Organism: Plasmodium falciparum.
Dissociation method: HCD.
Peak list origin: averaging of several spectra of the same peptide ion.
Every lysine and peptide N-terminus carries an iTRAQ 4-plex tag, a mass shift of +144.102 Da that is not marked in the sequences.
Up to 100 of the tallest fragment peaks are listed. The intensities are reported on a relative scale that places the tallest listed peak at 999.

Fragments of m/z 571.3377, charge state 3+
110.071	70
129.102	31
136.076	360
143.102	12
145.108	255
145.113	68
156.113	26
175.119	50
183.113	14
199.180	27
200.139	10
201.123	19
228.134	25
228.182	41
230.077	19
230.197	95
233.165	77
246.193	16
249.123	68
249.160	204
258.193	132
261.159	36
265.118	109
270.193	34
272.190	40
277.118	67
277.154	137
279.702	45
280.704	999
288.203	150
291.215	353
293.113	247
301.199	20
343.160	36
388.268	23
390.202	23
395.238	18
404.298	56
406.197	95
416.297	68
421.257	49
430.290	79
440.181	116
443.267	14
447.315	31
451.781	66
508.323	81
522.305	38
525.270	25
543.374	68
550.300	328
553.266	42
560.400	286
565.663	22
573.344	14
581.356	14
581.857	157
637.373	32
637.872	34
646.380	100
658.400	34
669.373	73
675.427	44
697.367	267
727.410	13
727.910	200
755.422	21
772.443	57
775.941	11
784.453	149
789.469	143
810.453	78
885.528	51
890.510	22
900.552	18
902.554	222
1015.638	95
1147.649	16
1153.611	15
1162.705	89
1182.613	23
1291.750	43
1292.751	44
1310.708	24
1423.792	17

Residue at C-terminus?
It is lysine (K).

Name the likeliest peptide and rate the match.
LYEFILNDIRK
How sure: almost certain

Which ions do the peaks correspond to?
mz,ion
136.076,Y immonium
145.108,intact tag
200.139,internal LN-CO
228.134,internal LN
230.077,internal ND
230.197,a1
233.165,internal FI-CO
249.123,internal EF-CO
258.193,b1
261.159,internal FI
265.118,internal YE-CO
270.193,internal IR
272.190,y3-NH3^2
277.118,internal EF
280.704,y3^2
291.215,y1
293.113,internal YE
343.160,internal LND
390.202,internal EFI
395.238,y5^2
421.257,b2
430.290,y2-NH3
440.181,internal YEF
443.267,y6-NH3^2
447.315,y2
451.781,y6^2
508.323,y7^2
522.305,a3
543.374,y3-NH3
550.300,b3
553.266,internal YEFI
560.400,y3
565.663,prec-NH3^3
573.344,y8-NH3^2
581.857,y8^2
637.373,y9-H2O^2
637.872,y9-H2O^2 isotope
646.380,y9^2
658.400,y4-NH3
669.373,a4
675.427,y4
697.367,b4
727.910,y10^2
772.443,y5-NH3
789.469,y5
810.453,b5
885.528,y6-NH3
902.554,y6
1015.638,y7
1162.705,y8
1291.750,y9
1292.751,y9 isotope